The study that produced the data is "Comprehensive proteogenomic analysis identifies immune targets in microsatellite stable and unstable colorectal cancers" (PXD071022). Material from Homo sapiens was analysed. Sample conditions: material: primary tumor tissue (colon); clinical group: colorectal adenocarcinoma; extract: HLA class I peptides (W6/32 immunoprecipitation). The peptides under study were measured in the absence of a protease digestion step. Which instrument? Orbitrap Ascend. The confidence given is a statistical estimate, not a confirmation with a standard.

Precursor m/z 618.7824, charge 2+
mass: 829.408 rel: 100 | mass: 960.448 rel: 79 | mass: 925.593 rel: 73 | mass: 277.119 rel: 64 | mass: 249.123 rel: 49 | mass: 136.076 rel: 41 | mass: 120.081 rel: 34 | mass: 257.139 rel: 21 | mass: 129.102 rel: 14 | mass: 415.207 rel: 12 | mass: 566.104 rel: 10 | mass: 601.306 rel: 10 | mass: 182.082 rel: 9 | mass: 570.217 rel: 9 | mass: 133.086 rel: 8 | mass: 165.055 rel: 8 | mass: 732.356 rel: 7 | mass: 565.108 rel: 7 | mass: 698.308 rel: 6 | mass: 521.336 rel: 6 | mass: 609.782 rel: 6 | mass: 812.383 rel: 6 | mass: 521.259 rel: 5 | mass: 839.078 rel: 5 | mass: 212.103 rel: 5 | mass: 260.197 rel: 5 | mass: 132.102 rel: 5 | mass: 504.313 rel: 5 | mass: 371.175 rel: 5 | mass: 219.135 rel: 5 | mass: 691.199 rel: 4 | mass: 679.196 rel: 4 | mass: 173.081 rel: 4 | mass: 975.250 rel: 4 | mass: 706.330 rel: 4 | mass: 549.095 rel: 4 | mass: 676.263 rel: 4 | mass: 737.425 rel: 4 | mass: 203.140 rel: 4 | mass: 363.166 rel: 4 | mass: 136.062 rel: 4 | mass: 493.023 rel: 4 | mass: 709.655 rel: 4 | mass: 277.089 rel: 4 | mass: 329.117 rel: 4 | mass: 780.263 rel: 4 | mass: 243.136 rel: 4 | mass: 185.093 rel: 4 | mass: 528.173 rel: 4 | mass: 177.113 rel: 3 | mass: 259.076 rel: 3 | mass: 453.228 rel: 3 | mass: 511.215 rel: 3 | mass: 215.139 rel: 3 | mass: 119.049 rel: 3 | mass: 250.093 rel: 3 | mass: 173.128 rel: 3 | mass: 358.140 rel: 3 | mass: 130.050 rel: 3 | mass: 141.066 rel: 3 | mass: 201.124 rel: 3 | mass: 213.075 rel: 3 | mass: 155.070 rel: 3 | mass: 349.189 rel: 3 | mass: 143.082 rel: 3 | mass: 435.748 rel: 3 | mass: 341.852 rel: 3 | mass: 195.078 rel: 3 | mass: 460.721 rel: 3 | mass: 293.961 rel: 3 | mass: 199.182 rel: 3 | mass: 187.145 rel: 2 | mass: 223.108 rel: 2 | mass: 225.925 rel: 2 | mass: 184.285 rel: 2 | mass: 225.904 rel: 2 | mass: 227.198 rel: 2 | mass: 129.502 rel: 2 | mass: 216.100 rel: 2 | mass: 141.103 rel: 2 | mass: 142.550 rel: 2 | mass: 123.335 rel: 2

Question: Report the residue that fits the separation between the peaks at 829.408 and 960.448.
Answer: The difference is 131.040, which corresponds to methionine (M), residue mass 131.040.

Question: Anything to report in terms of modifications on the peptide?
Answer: No modifications to list.

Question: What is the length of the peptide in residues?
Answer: 10 residues.

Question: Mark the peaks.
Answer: 120.081 = imm. F | 132.102 = y1 | 212.103 = PN internal | 249.123 = a2 | 260.197 = y2 | 277.119 = b2 | 415.207 = y7^2 | 570.217 = PNEND internal | 609.782 = prec-18^2 | 698.308 = PNENDK internal | 732.356 = y6 | 812.383 = y7-17 | 829.408 = y7 | 960.448 = y8

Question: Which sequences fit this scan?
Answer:
  FEMPNENDKL, high

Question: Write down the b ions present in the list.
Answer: b2.